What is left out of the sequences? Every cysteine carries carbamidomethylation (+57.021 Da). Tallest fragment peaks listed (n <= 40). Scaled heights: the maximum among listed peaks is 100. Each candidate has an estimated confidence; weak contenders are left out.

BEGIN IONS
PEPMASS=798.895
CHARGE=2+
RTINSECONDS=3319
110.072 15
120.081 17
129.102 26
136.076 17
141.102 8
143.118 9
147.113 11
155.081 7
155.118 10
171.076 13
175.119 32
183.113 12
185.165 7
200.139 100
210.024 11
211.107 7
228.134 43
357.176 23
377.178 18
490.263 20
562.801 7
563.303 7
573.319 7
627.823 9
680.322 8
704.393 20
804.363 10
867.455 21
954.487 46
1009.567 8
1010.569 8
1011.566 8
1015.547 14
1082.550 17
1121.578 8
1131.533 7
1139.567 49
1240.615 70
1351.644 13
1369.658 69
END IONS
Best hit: NIETGQSYTILSN[Deamidated]R [secure, 99%]
Formula: C67H109N19O26 | Bond coverage: 10 of 13 | Source protein: Prolyl endopeptidase FAP (FAP, Q12884) | Position in protein: 80-93 | Order not shown by the fragments: N1-I2, T9-I10, S12-N13
Fragment matches:
136.076 → Imm-Y
175.119 → y1
200.139 → a2
211.107 → b2-NH3
228.134 → b2
357.176 → b3
377.178 → y3
490.263 → y4
704.393 → y6
867.455 → y7
954.487 → y8
1082.550 → y9
1139.567 → y10
1240.615 → y11
1351.644 → y12-H2O
1369.658 → y12

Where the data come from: Sampled organism(s): Homo sapiens. The sample: material: lung tissue; clinical group: lung adenocarcinoma tumor; method: nanoLC-MS/MS, Q Exactive Plus, data-dependent, label-free. Fragmentation method: HCD.